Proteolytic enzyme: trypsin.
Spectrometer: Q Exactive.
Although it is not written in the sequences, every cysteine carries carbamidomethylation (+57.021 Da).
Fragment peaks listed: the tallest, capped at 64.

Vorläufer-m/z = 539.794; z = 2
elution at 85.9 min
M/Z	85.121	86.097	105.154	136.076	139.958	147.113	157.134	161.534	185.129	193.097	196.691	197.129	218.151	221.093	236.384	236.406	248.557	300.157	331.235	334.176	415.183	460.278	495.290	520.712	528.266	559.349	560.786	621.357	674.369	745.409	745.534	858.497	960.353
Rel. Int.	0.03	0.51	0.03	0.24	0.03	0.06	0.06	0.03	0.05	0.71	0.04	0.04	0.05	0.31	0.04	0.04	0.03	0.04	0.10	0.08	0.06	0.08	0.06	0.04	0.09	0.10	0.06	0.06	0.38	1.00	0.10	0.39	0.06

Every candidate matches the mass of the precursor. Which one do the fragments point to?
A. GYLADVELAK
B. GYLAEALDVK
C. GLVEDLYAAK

The answer is GYLADVELAK, option A. Count the b and y ions that match: 10 for A, 6 for B and 2 for C.

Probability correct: 0.99
Fragment matches: y1 +K = 147.113; y2 +A = 218.151; y3 +L = 331.235; y4 +E = 460.278; y5 +V = 559.349; y6 +D = 674.369; y7 +A = 745.409; y8 +L = 858.497; b2 +GY = 221.093; b3 +L = 334.176; a2 = 193.097; internal LA-CO = 157.134; internal LA = 185.129; internal LAD = 300.157; internal ADVE = 415.183; immonium L/I = 86.097; immonium Y = 136.076